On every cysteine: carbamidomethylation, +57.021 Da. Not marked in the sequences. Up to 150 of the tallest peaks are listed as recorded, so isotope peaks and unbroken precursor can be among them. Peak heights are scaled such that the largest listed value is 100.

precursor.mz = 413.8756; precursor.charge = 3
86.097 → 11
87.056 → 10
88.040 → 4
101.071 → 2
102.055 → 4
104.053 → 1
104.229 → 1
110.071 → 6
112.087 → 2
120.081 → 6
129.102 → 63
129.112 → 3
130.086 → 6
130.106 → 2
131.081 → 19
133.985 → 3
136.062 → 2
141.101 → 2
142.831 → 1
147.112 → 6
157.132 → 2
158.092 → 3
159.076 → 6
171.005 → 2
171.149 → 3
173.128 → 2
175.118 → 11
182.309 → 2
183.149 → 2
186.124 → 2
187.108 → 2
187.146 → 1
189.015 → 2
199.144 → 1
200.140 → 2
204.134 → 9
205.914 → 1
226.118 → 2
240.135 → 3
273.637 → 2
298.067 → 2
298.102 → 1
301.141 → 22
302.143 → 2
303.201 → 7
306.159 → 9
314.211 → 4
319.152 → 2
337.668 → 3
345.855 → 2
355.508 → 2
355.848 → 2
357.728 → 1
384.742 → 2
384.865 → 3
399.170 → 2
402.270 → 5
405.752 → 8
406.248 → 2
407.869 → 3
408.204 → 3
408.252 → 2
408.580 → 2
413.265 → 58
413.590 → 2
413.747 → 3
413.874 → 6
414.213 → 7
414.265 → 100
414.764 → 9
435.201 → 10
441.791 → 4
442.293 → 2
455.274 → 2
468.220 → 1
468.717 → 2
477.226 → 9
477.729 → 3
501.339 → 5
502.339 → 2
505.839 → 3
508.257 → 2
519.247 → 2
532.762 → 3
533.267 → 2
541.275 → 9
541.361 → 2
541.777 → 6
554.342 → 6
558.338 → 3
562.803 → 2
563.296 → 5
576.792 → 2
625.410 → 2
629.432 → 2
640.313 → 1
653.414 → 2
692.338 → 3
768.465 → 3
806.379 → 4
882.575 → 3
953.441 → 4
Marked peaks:
| m/z | ion |
|---|---|
| 175.118 | y1 |
| 306.159 | y2 |
| 435.201 | y3 |
| 563.296 | y4 |
| 692.338 | y5 |
| 806.379 | y6 |
| 953.441 | y7 |
| 477.226 | y7^2 |
| 541.275 | y8^2 |
| 576.792 | y9^2 |
| 384.865 | y9^3 |
| 159.076 | b2 |
| 158.092 | y1-17 |
| 273.637 | y4-17^2 |
| 337.668 | y5-18^2 |
| 468.220 | y7-18^2 |
| 468.717 | y7-17^2 |
| 532.762 | y8-17^2 |
| 131.081 | a2 |
| 407.869 | parent-18^3 |
| 408.204 | parent-17^3 |
| 413.874 | parent^3 |
| 87.056 | imm(N) |
| 102.055 | imm(E) |
| 104.053 | imm(M) |
| 112.087 | imm(R-17) |
| 120.081 | imm(F) |
| 129.112 | imm(R) |
| 477.729 | y7^2+i |
| 533.267 | y8-17^2+i |
| 541.777 | y8^2+i |
Best match: SAKFNEKEMR
Match confidence: near certain, 99%
Competing matches: nothing close
Mods: none
Elemental formula: C52H86N16O17S
Precursor mass error: -2.2 ppm
Bonds covered: 9 of 9
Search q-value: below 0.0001
Protein: 1-acyl-sn-glycerol-3-phosphate acyltransferase epsilon (AGPAT5, Q9NUQ2)

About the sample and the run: The study covers Homo sapiens and Mus musculus. The protein sample was treated with trypsin for digestion. Tandem mass spectra were obtained on Q Exactive.